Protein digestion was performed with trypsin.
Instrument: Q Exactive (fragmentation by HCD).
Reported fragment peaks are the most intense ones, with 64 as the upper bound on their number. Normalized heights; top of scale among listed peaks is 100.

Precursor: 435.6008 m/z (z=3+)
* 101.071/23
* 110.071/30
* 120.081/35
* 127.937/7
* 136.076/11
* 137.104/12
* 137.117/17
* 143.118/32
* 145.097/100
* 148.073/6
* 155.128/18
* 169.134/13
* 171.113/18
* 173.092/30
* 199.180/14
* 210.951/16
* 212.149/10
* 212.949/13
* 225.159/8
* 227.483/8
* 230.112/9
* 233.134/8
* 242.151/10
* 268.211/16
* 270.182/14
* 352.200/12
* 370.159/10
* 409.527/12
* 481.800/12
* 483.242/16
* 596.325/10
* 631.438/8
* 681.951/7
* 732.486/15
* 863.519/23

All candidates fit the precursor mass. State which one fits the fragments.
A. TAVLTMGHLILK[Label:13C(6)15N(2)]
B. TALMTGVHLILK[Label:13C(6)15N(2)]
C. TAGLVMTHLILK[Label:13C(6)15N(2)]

Answer: C

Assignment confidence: 99%
Ion assignments:
* 155.128 = y1 +K[Label:13C(6)15N(2)]
* 268.211 = y2 +L
* 631.438 = y5 +HLI
* 732.486 = y6 +T
* 863.519 = y7 +M
* 481.800 = y8^2 +V
* 173.092 = b2 +TA
* 230.112 = b3 +G
* 137.117 = y1-H2O
* 145.097 = a2
* 143.118 = internal GL-CO
* 171.113 = internal GL
* 242.151 = internal AGL
* 270.182 = internal GLV
* 352.200 = internal THL
* 483.242 = internal MTHL
* 110.071 = immonium H